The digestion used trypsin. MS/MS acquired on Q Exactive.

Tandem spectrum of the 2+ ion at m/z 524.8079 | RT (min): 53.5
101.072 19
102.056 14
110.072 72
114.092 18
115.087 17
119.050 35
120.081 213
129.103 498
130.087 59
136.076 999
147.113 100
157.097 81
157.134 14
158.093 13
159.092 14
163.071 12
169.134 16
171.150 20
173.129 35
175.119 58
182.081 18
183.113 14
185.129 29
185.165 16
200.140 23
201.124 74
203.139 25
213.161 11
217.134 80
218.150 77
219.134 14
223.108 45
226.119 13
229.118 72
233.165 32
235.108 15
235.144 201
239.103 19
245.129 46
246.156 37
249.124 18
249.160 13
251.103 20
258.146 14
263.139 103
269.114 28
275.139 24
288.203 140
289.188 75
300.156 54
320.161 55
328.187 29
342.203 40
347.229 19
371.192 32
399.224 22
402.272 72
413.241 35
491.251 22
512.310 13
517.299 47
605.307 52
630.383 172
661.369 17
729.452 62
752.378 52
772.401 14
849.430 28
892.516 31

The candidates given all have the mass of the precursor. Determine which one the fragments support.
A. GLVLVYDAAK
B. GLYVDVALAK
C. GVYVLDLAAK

Answer C: GVYVLDLAAK.

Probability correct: 0.99
Peak assignments:
* 129.103 = a2
* 130.087 = y1-NH3
* 136.076 = imm Y
* 147.113 = y1
* 157.097 = b2
* 157.134 = internal-LA-CO
* 185.129 = internal-LA
* 185.165 = internal-VL-CO
* 200.140 = y2-H2O
* 201.124 = y2-NH3
* 213.161 = internal-VL
* 218.150 = y2
* 229.118 = internal-LD
* 235.144 = internal-VY-CO
* 263.139 = internal-VY
* 289.188 = y3
* 300.156 = internal-DLA
* 320.161 = b3
* 328.187 = internal-VLD
* 342.203 = internal-LDL
* 371.192 = internal-DLAA
* 402.272 = y4
* 413.241 = internal-LDLA
* 491.251 = internal-YVLD
* 517.299 = y5
* 630.383 = y6
* 729.452 = y7
* 892.516 = y8